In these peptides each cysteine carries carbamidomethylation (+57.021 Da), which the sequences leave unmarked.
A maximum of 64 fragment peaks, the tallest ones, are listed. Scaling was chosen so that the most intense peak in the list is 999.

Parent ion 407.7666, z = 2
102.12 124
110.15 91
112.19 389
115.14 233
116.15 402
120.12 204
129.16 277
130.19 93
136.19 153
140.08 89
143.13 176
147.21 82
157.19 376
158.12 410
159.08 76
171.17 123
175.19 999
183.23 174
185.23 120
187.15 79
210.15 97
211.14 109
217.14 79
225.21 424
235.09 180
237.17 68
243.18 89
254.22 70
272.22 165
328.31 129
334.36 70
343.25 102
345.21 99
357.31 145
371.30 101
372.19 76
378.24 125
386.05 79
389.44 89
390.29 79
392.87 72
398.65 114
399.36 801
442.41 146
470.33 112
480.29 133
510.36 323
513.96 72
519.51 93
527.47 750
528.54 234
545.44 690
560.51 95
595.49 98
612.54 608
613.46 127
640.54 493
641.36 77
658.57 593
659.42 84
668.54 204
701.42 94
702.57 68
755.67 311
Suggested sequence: RISLGIR
How sure: high
PTMs: none; Molecular formula: C35H67N13O9; Calculated mass: 813.5185 Da; Precursor mass error: +0.2 ppm; Explained intensity: 41%; Source protein: Small ribosomal subunit protein bS1 (DR_1983, Q9RSY6); Protein positions: 447-453; Taxon: Deinococcus radiodurans; Neutral mass: 813.519 Da
Explained peaks: 175.19 (y1), 345.21 (y3), 545.44 (y5), 658.57 (y6), 357.31 (b3), 470.33 (b4), 527.47 (b5), 640.54 (b6), 157.19 (y1-H2O), 328.31 (y3-NH3), 510.36 (b5-NH3), 129.16 (a1), 442.41 (a4), 528.54 (b5 isotope), 641.36 (b6 isotope), 659.42 (y6 isotope)

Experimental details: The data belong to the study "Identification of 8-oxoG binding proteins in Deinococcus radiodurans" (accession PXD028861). Source species: Deinococcus radiodurans R1 = ATCC 13939 = DSM 20539. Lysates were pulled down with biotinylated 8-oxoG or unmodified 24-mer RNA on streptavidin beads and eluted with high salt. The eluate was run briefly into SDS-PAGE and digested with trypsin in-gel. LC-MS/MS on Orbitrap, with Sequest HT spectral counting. Recorded for this sample: strain: R1 (ATCC 13939); material: whole-cell lysate; genotype: wild type; treatment: 8-oxoG-modified RNA bait; medium: TGY; time: harvested at OD600 0.8; extract: RNA affinity pull-down eluate. The digesting enzyme was trypsin. Fragmentation | HCD. Low-resolution MS/MS; allow 0.5 m/z on fragment masses.